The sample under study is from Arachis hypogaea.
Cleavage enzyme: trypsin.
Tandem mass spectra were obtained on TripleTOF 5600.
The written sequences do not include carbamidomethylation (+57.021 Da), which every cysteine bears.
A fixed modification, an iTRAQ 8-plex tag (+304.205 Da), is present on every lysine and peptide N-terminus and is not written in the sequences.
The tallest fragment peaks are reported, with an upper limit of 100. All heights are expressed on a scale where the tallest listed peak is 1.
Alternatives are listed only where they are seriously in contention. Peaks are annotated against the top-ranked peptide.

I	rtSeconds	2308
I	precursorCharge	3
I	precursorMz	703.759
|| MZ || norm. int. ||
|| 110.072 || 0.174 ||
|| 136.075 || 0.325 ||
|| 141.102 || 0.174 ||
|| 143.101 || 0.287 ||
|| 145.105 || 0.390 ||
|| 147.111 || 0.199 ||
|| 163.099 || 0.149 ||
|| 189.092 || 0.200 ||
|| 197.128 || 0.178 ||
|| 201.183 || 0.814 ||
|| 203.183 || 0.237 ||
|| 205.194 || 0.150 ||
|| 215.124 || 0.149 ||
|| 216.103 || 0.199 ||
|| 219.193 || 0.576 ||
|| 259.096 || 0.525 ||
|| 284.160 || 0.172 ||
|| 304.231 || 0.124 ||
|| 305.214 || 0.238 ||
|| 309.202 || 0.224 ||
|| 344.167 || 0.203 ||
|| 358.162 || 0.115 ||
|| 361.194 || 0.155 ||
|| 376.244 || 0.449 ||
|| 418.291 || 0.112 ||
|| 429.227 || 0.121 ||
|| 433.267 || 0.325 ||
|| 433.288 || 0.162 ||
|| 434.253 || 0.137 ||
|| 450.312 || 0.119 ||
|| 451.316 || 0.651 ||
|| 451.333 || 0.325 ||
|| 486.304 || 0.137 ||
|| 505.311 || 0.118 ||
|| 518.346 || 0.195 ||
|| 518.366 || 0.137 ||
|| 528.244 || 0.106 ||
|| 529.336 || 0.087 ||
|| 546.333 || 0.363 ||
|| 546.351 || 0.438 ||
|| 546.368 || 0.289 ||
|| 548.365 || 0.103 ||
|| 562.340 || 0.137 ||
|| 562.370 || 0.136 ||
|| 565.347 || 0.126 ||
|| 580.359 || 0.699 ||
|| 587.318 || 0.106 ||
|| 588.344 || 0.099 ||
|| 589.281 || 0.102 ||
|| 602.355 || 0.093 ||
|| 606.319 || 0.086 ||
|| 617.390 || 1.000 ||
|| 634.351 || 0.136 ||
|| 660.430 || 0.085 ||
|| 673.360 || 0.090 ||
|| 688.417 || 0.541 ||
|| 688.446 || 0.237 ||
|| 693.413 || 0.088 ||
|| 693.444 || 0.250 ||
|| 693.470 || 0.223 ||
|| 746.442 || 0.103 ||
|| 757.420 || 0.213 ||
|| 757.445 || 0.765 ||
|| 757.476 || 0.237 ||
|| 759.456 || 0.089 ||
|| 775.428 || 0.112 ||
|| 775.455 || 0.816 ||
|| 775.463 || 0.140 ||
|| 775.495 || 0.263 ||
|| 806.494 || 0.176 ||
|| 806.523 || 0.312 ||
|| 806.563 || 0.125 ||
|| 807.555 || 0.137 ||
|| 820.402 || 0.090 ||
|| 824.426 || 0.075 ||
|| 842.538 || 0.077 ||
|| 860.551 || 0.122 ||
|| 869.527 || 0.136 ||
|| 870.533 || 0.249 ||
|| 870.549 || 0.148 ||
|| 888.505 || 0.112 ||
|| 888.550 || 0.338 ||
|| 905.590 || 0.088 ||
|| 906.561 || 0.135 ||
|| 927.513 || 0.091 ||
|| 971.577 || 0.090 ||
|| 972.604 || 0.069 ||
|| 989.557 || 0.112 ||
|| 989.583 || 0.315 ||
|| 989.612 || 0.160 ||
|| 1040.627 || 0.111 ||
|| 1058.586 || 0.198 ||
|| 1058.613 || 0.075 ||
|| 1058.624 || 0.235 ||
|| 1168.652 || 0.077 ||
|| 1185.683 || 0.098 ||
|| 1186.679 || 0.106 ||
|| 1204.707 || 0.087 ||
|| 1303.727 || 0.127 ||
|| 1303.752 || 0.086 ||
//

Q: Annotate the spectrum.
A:
ion	m/z
intact tag	305.214
b1	376.244
b2	433.267
y1	451.316
a3	518.366
b3	546.351
y2-H2O	562.340
y2	580.359
y8-H2O++	602.355
b4	617.390
a5	660.430
b5	688.417
y3	693.444
b6-H2O	757.445
b6	775.463
y4	806.523
a7	860.551
b7-H2O	870.533
b7	888.550
y5	905.590
b8-H2O	971.577
b8	989.583
b9-H2O	1058.613
b10-H2O	1186.679
b10	1204.707
b11	1303.752

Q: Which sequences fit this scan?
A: AGIAASLTSQVLIEK (0.99)